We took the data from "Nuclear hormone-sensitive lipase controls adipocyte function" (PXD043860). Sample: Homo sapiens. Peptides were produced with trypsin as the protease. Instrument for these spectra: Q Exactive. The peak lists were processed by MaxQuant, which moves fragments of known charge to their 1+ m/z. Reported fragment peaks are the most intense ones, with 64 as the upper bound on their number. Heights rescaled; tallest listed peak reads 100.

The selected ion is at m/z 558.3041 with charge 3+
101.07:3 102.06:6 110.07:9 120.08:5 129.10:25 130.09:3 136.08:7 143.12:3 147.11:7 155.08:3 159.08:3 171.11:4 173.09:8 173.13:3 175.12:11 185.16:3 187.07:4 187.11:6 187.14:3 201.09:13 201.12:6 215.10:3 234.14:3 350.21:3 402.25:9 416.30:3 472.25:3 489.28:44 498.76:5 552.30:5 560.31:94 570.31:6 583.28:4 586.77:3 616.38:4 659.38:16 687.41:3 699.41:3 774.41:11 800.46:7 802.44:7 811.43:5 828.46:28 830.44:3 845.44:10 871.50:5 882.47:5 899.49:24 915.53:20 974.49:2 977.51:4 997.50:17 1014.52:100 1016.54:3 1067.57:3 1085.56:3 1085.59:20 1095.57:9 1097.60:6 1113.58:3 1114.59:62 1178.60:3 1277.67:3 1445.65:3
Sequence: KLRETAEADVASLNR [0.99]
Elemental formula: C69H121N23O25
Precursor mass error: +0.0 ppm
Explained intensity: 67%
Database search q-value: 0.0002
Measured neutral mass: 1671.890 Da
Annotated peaks: 102.06 = Imm-E | 143.12 = internal-VA-CO | 155.08 = internal-TA-H2O | 159.08 = internal-AS | 171.11 = internal-VA | 173.09 = internal-TA | 173.13 = internal-SL-CO | 175.12 = y1 | 187.07 = internal-AD | 187.11 = internal-DV-CO | 201.09 = internal-AE | 201.12 = internal-SL | 215.10 = internal-DV | 350.21 = b6 2+ | 402.25 = y3 | 472.25 = y4-NH3 | 489.28 = y4 | 498.76 = b9-H2O 2+ | 552.30 = precursor-H2O 3+ | 560.31 = y5 | 659.38 = y6 | 699.41 = b6 | 774.41 = y7 | 800.46 = a7 | 811.43 = b7-NH3 | 828.46 = b7 | 845.44 = y8 | 871.50 = a8 | 882.47 = b8-NH3 | 899.49 = b8 | 974.49 = y9 | 997.50 = b9-NH3 | 1014.52 = b9 | 1095.57 = b10-H2O